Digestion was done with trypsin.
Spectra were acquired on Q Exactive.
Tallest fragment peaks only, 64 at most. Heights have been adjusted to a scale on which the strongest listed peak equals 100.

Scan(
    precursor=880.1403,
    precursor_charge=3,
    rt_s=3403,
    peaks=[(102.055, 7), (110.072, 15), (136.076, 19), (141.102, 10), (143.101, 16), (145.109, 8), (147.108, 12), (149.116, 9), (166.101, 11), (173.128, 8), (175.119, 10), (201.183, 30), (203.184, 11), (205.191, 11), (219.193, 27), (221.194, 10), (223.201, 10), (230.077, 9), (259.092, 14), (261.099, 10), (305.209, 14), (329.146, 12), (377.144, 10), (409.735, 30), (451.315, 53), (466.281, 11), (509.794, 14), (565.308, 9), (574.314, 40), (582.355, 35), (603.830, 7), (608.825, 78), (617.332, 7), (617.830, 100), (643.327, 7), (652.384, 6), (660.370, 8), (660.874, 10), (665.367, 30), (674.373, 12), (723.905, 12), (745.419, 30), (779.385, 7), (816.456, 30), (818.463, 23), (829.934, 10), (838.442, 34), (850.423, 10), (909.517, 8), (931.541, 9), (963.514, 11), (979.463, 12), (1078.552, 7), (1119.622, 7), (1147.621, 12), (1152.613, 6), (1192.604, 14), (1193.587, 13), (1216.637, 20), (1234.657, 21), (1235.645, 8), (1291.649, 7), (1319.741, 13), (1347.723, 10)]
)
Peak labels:
- immonium E, 102.055
- immonium Y, 136.076
- int. ND, 230.077
- intact tag, 305.209
- int. VND, 329.146
- int. NDF, 377.144
- b(4)++, 409.735
- y(1), 451.315
- b(5)++, 466.281
- b(6)++, 509.794
- b(7)-H2O++, 565.308
- b(7)++, 574.314
- y(2), 582.355
- b(8)-H2O++, 608.825
- b(8)++, 617.830
- b(9)-H2O++, 665.367
- b(9)++, 674.373
- b(10)++, 723.905
- y(3), 745.419
- y(4), 816.456
- b(4), 818.463
- b(12)-NH3++, 829.934
- b(12)++, 838.442
- b(5), 931.541
- y(5), 963.514
- y(6), 1078.552
- a(7), 1119.622
- b(7), 1147.621
- y(7), 1192.604
- b(8)-H2O, 1216.637
- b(8), 1234.657
- y(8), 1291.649
- a(9), 1319.741
- b(9), 1347.723
Proposed peptide: [iTRAQ8plex]-RLEDLSESIVNDFAYMK[iTRAQ8plex] - 99%
Precursor mass error: +2.2 ppm
Matched intensity: 69%
Neutral mass: 2637.399 Da
Residues the ladder does not order: R1-D4